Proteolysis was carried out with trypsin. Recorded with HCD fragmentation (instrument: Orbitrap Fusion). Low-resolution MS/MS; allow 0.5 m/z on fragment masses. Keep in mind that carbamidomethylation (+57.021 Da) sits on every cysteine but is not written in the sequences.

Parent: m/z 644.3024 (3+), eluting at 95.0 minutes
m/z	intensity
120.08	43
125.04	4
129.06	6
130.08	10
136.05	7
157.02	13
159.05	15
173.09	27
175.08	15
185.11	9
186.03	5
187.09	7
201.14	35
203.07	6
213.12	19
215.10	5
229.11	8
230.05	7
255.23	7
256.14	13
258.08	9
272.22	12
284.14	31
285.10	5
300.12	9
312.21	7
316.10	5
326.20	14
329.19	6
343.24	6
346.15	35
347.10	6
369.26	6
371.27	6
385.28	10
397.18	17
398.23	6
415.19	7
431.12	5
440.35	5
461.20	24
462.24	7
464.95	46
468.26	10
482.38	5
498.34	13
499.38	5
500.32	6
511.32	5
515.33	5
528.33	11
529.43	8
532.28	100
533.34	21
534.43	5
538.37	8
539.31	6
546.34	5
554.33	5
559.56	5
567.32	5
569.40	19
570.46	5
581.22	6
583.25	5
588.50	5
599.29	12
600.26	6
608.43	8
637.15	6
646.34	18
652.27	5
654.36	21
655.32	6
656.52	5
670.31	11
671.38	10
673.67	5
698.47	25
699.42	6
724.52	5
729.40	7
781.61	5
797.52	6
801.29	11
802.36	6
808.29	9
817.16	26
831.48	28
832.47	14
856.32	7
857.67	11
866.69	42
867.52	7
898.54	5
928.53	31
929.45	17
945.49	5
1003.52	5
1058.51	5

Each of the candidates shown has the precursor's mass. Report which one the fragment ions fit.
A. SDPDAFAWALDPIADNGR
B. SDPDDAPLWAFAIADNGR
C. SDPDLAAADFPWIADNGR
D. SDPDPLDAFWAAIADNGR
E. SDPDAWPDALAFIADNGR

C, that is, SDPDLAAADFPWIADNGR.

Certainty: secure
Assigned peaks:
y1 175.08
y3 346.15
y4 461.20
y5 532.28
y7 831.48
y8 928.53
y8++ 464.95
y9++ 538.37
b2 203.07
b3 300.12
b4 415.19
b5 528.33
b6 599.29
b7 670.31
b10 1003.52
y1-H2O 157.02
y2-NH3 215.10
y3-NH3 329.19
b2-H2O 185.11
b4-H2O 397.18
b6-H2O 581.22
b7-H2O 652.27
a3 272.22
imm F 120.08
imm W 159.05
b4-H2O isotope 398.23
y4 isotope 462.24
y5 isotope 533.34
b6 isotope 600.26
y7 isotope 832.47
y8 isotope 929.45